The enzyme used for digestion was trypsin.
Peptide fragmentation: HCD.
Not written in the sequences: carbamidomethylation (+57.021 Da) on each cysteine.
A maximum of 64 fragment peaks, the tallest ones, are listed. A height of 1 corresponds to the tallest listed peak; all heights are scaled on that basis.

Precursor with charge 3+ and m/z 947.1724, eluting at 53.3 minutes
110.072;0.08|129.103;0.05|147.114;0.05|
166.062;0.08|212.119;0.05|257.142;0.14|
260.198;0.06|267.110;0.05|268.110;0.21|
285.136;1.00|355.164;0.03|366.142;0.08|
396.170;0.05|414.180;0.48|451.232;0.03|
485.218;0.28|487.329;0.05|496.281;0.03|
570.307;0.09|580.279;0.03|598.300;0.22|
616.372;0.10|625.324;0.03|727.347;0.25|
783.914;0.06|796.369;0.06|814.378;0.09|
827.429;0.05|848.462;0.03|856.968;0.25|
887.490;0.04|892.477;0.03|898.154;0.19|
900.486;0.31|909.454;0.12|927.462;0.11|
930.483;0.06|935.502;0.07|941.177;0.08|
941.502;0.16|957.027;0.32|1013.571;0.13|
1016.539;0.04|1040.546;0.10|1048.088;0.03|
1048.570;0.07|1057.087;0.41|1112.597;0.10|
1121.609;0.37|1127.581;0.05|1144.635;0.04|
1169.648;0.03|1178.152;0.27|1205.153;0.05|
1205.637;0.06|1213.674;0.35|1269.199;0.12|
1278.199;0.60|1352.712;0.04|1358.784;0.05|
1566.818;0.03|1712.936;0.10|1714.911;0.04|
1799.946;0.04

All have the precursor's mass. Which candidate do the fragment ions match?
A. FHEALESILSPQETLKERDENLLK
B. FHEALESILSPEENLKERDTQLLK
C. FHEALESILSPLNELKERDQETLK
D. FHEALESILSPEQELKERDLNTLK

A = FHEALESILSPQETLKERDENLLK. b and y ion matches: 28 for A, 22 for B, 22 for C and 23 for D.

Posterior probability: 0.99
Assigned peaks: 110.072 [imm. H], 129.103 [y1-18], 147.114 [y1], 257.142 [a2], 260.198 [y2], 267.110 [internal HE], 285.136 [b2], 355.164 [internal PQE], 396.170 [b3-18], 414.180 [b3], 451.232 [internal HEAL], 485.218 [b4], 487.329 [y4], 570.307 [a5], 598.300 [b5], 616.372 [y5], 727.347 [b6], 796.369 [b7-18], 814.378 [b7], 848.462 [y14-17^2+], 856.968 [y14^2+], 887.490 [y7], 898.154 [y23^3+], 900.486 [y15^2+], 909.454 [b8-18], 927.462 [b8], 941.177 [prec-18^3+], 941.502 [prec-17^3+], 957.027 [y16^2+], 1013.571 [y17^2+], 1016.539 [y8], 1040.546 [b9], 1048.088 [y18-18^2+], 1048.570 [y18-17^2+], 1057.087 [y18^2+], 1112.597 [y19-18^2+], 1121.609 [y19^2+], 1127.581 [b10], 1144.635 [y9], 1169.648 [y20-17^2+], 1178.152 [y20^2+], 1205.153 [y21-17^2+], 1213.674 [y21^2+], 1269.199 [y22-18^2+], 1278.199 [y22^2+], 1358.784 [y11], 1712.936 [y14], 1799.946 [y15]